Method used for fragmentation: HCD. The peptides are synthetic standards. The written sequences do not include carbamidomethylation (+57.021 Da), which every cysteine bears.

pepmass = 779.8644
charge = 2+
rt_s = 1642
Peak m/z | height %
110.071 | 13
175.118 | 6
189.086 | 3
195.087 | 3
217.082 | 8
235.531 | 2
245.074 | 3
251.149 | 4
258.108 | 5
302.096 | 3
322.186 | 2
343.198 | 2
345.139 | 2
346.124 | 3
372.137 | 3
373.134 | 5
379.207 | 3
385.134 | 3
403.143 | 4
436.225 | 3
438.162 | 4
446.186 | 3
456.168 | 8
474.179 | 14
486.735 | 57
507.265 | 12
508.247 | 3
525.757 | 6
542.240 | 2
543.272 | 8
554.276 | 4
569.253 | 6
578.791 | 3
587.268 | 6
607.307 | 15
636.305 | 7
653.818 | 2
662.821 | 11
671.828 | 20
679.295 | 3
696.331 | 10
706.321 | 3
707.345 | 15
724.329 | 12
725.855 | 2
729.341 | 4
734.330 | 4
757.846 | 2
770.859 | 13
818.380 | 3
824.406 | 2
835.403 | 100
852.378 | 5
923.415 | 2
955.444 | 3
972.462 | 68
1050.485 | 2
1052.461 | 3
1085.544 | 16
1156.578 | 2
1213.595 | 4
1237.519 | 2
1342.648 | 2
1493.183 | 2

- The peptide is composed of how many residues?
  15 amino acid residues.

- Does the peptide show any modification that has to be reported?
  No modifications to list.

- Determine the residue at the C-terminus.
  The residue is arginine (R).

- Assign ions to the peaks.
  175.118: y1; 322.186: y2; 436.225: y3; 507.265: y4; 636.305: y5; 707.345: y6; 835.403: y8; 972.462: y9; 486.735: y9(2+); 1085.544: y10; 543.272: y10(2+); 1156.578: y11; 578.791: y11(2+); 1213.595: y12; 607.307: y12(2+); 1342.648: y13; 671.828: y13(2+); 729.341: y14(2+); 217.082: b2; 346.124: b3; 403.143: b4; 474.179: b5; 587.268: b6; 724.329: b7; 852.378: b9; 923.415: b10; 1052.461: b11; 818.380: y8-NH3; 955.444: y9-NH3; 662.821: y13-H2O(2+); 385.134: b4-H2O; 456.168: b5-H2O; 569.253: b6-H2O; 706.321: b7-H2O; 189.086: a2; 446.186: a5; 696.331: a7; 770.859: precursor-H2O(2+); 195.087: HG internal; 245.074: DE internal; 251.149: LH internal; 258.108: EGA internal; 302.096: DEG internal; 373.134: DEGA internal; 379.207: GALH internal; 110.071: immonium H

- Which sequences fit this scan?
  {"TDEGALHGAAEANFR": "99%"}

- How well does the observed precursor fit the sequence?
  Theoretical m/z = 779.8659, thus error = -1.9 ppm.

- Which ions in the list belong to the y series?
  y1, y2, y3, y4, y5, y6, y8, y9, y10, y11, y12, y13 and y14.